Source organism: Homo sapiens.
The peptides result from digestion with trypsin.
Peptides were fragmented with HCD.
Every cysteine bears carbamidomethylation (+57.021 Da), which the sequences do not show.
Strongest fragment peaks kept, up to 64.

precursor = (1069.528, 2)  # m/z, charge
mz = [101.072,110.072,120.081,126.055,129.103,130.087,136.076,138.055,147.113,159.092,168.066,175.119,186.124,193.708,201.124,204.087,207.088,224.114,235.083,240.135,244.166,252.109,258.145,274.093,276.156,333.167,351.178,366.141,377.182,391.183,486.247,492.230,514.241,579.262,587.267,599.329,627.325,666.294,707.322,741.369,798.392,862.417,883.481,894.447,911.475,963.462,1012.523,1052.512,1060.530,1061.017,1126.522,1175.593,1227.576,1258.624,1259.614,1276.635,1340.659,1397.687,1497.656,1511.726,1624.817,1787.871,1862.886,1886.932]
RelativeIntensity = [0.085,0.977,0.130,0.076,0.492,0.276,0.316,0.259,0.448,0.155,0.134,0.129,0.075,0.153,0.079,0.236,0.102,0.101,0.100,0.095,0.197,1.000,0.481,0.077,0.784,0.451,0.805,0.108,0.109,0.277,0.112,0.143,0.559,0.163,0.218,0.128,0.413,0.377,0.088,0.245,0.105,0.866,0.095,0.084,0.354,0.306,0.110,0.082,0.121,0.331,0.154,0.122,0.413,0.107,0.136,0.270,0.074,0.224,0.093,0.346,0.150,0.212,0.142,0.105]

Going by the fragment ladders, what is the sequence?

Taking the precursor at m/z 1069.528 with its charge of 2+, we get a neutral mass of 2137.041 Da.

The y ladder begins at 19.018 (water plus a proton) and is read from the C-terminus:
y1 147.113: +128.095 = K
y2 276.156: +129.043 = E
y3 391.183: +115.027 = maybe D
y4 492.230: +101.047 = T
y5 579.262: +87.032 = S
y6 666.294: +87.032 = S
y8 862.417: +196.123 = a gap that fits P + V (order open)
y9 963.462: +101.045 = T
y10 1126.522: +163.060 = Y
y11 1227.576: +101.054 = T
y12 1340.659: +113.083 = L/I
y13 1397.687: +57.028 = G
y14 1511.726: +114.039 = N
y15 1624.817: +113.091 = L/I
y16 1787.871: +163.054 = Y
y17 1886.932: +99.061 = V
Intact peptide (MH+) less the final y ion: 251.12 = a gap that fits H + N (order open)

b ions in order from the N-terminus, measured from a proton (1.007):
b2 252.109: +251.102 = a gap that fits H + N (order open)
b3 351.178: +99.069 = V
b4 514.241: +163.063 = Y
b5 627.325: +113.084 = L/I
b6 741.369: +114.044 = N
b7 798.392: +57.023 = G
b8 911.475: +113.083 = L/I
b9 1012.523: +101.048 = T
b10 1175.593: +163.070 = Y
b11 1276.635: +101.042 = T
b? 1862.886: +586.251 = a gap of unknown composition
Gap from the last b ion to MH+ - H2O: 257.15 = a gap that fits E + K, or R + T (order open)

Partial sequence: (251.102 Da)VYLNGLTYT(196.123 Da)SST(115.027 Da)EK. Mass does not tell L from I, so L stands for either.

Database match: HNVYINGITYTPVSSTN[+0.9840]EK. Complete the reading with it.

Gap 251.102 -> HN (251.102)
Gap 196.123 -> PV (196.121)
Gap 115.027 -> N[+0.9840] (115.027)
The whole peptide comes to 2137.033 Da, against 2137.041 measured.

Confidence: 0.99
Labelled peaks: 147.113: y1, 276.156: y2, 391.183: y3, 492.230: y4, 579.262: y5, 666.294: y6, 862.417: y8, 963.462: y9, 1126.522: y10, 1227.576: y11, 1340.659: y12, 1397.687: y13, 1511.726: y14, 1624.817: y15, 1787.871: y16, 894.447: y16²⁺, 1886.932: y17, 252.109: b2, 351.178: b3, 514.241: b4, 627.325: b5, 741.369: b6, 798.392: b7, 911.475: b8, 1012.523: b9, 1175.593: b10, 1276.635: b11, 1862.886: b17, 129.103: y1-H2O, 130.087: y1-NH3, 258.145: y2-H2O, 235.083: b2-NH3, 333.167: b3-H2O, 1258.624: b11-H2O, 1259.614: b11-NH3, 224.114: a2, 486.247: a4, 599.329: a5, 883.481: a8, 1061.017: precursor-NH3²⁺, 377.182: int NVY, 587.267: int PVSSTN[+0.9840], 110.072: imm(H), 136.076: imm(Y)